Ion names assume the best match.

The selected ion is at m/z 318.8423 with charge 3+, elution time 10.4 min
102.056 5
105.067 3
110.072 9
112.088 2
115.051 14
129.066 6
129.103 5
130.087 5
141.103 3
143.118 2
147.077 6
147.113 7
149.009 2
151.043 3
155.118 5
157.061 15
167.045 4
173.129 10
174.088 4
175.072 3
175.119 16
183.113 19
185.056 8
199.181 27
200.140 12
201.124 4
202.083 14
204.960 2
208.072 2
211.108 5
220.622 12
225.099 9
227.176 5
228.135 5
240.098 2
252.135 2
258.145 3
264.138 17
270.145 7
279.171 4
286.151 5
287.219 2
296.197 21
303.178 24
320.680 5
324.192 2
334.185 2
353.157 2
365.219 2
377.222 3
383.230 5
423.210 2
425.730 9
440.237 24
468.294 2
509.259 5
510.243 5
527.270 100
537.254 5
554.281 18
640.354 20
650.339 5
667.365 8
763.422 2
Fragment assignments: 110.072 imm H, 112.088 imm R-17, 173.129 internal IS-28, 174.088 a2, 175.119 y1, 183.113 internal IS-18, 185.056 b2-17, 199.181 internal LI-28, 200.140 internal NL-28, 201.124 internal IS, 202.083 b2, 220.622 y3^2, 225.099 internal SH, 227.176 internal LI, 228.135 internal NL, 264.138 y4^2, 286.151 y2-17, 303.178 y2, 320.680 y5^2, 353.157 internal SHQ, 377.222 y6^2, 423.210 y3-17, 425.730 y7-17^2, 440.237 y3, 509.259 y4-18, 510.243 y4-17, 527.270 y4, 640.354 y5
Hits: {"SNLISHQR": "80%", "SNLLSHQR": "15%"}
Neutral mass: 953.505 Da

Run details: The biological material was derived from Homo sapiens. Conditions of this sample: strain: U2OS; material: cells; method: Q Exactive HF; fraction: F1. The peptides result from digestion with trypsin. How were the ions fragmented? By HCD.